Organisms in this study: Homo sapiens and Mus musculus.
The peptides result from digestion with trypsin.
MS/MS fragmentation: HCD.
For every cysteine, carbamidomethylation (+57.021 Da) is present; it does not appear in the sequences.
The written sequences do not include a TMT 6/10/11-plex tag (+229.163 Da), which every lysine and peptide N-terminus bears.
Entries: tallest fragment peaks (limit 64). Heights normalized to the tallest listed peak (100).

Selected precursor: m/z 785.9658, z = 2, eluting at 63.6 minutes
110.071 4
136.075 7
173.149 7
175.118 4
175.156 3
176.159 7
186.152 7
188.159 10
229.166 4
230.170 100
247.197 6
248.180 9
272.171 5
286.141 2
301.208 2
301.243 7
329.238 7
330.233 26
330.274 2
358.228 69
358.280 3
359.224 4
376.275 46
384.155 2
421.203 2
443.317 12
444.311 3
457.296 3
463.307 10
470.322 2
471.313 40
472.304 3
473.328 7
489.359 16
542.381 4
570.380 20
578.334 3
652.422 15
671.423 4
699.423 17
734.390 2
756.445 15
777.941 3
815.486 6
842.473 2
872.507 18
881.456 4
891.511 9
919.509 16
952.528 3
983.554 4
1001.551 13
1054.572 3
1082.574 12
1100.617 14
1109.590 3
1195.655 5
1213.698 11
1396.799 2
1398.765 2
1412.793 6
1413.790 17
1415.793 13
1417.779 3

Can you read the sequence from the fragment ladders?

Charge 2+ and m/z 785.9658 put the neutral mass of the precursor at 1569.917 Da.

y series (read from the C-terminus; start 19.018, water plus a proton):
y1 376.275: +357.257 = K(+229.16)
y2 489.359: +113.084 = L/I
y3 652.422: +163.063 = Y
y4 815.486: +163.064 = Y
y5 872.507: +57.021 = G
y6 1001.551: +129.044 = E
y7 1100.617: +99.066 = V
y8 1213.698: +113.081 = L/I
Mass difference, last y ion to MH+: 357.23 = Q with the terminal +229.16

b fragments, read from the N-terminus, starting with one proton (1.007):
b1 358.228: +357.221 = Q with the terminal +229.16
b2 471.313: +113.085 = L/I
b3 570.380: +99.067 = V
b4 699.423: +129.043 = E
b5 756.445: +57.022 = G
b6 919.509: +163.064 = Y
b7 1082.574: +163.065 = Y
b8 1195.655: +113.081 = L/I
Difference between MH+ less water and the last b ion: 357.26 = K(+229.16)

Record: peptide QIVEGYYLK, matched; mass 1569.917 Da, calculated. Telling L from I takes more than these masses.

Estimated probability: 99%
Labelled peaks:
mz,ion
136.075,Y immonium
230.170,cleaved tag
286.141,internal VEG
330.233,a1
358.228,b1
376.275,y1
384.155,internal GYY
443.317,a2
471.313,b2
489.359,y2
542.381,a3
570.380,b3
652.422,y3
699.423,b4
756.445,b5
815.486,y4
872.507,y5
891.511,a6
919.509,b6
1001.551,y6
1054.572,a7
1082.574,b7
1100.617,y7
1195.655,b8
1213.698,y8